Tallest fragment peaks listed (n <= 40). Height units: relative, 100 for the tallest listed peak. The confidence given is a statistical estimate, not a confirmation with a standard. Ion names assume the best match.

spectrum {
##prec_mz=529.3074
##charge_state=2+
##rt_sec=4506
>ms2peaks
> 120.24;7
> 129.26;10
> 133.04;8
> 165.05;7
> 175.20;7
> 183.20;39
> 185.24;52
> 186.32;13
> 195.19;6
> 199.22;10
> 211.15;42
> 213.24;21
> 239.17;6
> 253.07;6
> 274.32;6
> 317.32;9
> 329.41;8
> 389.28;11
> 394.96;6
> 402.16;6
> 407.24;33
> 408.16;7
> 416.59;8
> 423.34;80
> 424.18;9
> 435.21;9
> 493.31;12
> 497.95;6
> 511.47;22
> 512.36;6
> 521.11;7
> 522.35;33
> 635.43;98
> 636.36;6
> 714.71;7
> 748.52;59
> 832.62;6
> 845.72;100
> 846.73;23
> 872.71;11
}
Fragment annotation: {"175.20": "y(1)+", "407.24": "y(3)+", "522.35": "y(4)+", "635.43": "y(5)+", "748.52": "y(6)+", "845.72": "y(7)+", "213.24": "b(2)+", "389.28": "y(3)-H2O+", "195.19": "b(2)-H2O+", "185.24": "a(2)+", "423.34": "b(4)+ or y(7)++", "408.16": "y(3)+ 13C", "636.36": "y(5)+ 13C", "846.73": "y(7)+ 13C"}
Possible peptides:
#1 VLPLIDTMR - firm, 99%
Calculated mass: 1056.6002 Da; Protein match: DNA gyrase subunit A (gyrA, Q9RT53); Location: 341-349; Taxon: Deinococcus radiodurans; Neutral mass: 1056.600 Da; Order not shown by the fragments: V1-L2, T7-M8

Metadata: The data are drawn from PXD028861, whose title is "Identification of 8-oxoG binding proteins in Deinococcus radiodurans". Sample species: Deinococcus radiodurans R1 = ATCC 13939 = DSM 20539. Sample details: strain: R1 (ATCC 13939); material: whole-cell lysate; genotype: wild type; treatment: 8-oxoG-modified RNA bait; medium: TGY; time: harvested at OD600 0.8; extract: RNA affinity pull-down eluate. Enzyme used for proteolysis: trypsin. Ions fragmented via HCD. Fragment masses are of low resolution, good to about 0.5 m/z.